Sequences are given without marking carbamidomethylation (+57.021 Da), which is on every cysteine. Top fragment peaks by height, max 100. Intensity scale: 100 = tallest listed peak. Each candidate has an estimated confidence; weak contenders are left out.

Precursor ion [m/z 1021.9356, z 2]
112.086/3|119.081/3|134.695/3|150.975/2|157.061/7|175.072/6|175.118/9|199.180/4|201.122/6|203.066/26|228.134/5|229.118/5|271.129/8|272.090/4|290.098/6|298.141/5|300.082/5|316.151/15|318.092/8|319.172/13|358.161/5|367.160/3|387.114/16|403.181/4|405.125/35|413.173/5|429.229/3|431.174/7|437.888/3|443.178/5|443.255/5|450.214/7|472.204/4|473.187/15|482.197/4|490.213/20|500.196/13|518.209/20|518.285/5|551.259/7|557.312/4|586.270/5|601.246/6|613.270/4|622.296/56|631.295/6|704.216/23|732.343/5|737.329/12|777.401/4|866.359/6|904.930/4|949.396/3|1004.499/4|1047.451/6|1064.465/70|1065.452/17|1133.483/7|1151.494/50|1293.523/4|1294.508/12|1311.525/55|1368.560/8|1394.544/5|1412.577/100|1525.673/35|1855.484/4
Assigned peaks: y1 +R = 175.118, y3 +GS = 319.172, y4 +M = 450.214, y5 +T = 551.259, y6 +A = 622.296, y7 +D = 737.329, y8 +E = 866.359, y10 +PT = 1064.465, y11 +S = 1151.494, y12 +C = 1311.525, y13 +T = 1412.577, y14 +L = 1525.673, b2 +SD = 203.066, b3 +S = 290.098, b4 +D = 405.125, b5 +L = 518.209, b6 +L = 631.295, b7 +T = 732.343, y9-H2O = 949.396, y10-NH3 = 1047.451, y11-H2O = 1133.483, y12-H2O = 1293.523, y12-NH3 = 1294.508, b3-H2O = 272.090, b4-H2O = 387.114, b5-H2O = 500.196, a2 = 175.072, a5 = 490.213, internal-DL-CO = 201.122, internal-DL = 229.118, internal-SDL-H2O = 298.141, internal-DSD-H2O = 300.082, internal-SDL = 316.151, internal-DSD = 318.092, internal-DSDL = 431.174, internal-PTED = 443.178, imm. R-NH3 = 112.086
Proposed peptide: SDSDLLTCSPTEDATMGSR
Chance of being right: 0.99
Competing matches: none close
Theoretical neutral mass: 2041.8568 Da
Mass error: -0.1 ppm
Explained intensity: 79%
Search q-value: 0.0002
Residues the ladder does not order: S1-D2, P10-T11, G17-S18

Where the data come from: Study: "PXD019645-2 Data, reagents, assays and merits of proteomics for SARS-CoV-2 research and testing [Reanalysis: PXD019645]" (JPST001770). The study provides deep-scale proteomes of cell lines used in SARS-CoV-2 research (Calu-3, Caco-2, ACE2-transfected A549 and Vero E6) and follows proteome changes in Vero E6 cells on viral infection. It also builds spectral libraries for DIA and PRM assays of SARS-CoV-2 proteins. Digestion: trypsin. The instrument used was Orbitrap Fusion Lumos.